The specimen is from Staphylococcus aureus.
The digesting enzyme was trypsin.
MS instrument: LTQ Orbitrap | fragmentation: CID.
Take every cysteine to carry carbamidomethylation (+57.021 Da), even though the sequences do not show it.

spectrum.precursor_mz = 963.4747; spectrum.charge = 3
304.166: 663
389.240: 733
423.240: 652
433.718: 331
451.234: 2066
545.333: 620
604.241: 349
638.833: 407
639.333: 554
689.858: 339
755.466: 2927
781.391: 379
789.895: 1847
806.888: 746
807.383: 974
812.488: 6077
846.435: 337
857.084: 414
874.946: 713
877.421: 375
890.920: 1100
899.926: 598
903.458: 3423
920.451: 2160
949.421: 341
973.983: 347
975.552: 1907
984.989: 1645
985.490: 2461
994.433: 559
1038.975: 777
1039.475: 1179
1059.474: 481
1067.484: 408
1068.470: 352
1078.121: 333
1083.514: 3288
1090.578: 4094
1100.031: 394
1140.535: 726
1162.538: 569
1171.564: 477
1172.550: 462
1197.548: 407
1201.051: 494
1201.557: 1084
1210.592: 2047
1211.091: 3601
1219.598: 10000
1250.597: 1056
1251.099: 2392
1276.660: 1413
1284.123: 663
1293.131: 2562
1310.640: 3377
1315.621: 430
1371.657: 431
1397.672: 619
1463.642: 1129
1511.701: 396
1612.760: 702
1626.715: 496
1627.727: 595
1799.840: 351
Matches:
1. GFVFPGSDIYGGLSNTWDYGPLGVELK (confidence 99%)
Elemental formula: C136H194N30O40; Calculated monoisotopic mass: 2887.4069 Da; Precursor mass error: -1.6 ppm; Source protein: Glycine--tRNA ligase (glyQS, P67034); Location: 16-42; Neutral mass: 2887.402 Da
Peak annotations: 389.240 [y3], 545.333 [y5], 755.466 [y7], 812.488 [y8], 975.552 [y9], 1090.578 [y10], 1276.660 [y11], 638.833 [y11^2], 789.895 [y14^2], 846.435 [y15^2], 874.946 [y16^2], 903.458 [y17^2], 984.989 [y18^2], 1219.598 [y23^2], 1293.131 [y24^2], 304.166 [b3], 451.234 [b4], 920.451 [b9], 1083.514 [b10], 1140.535 [b11], 1197.548 [b12], 1310.640 [b13], 1397.672 [b14], 1612.760 [b16], 1210.592 [y23-18^2], 1211.091 [y23-17^2], 1284.123 [y24-18^2], 423.240 [a4], 639.333 [y11^2 M+1], 985.490 [y18^2 M+1]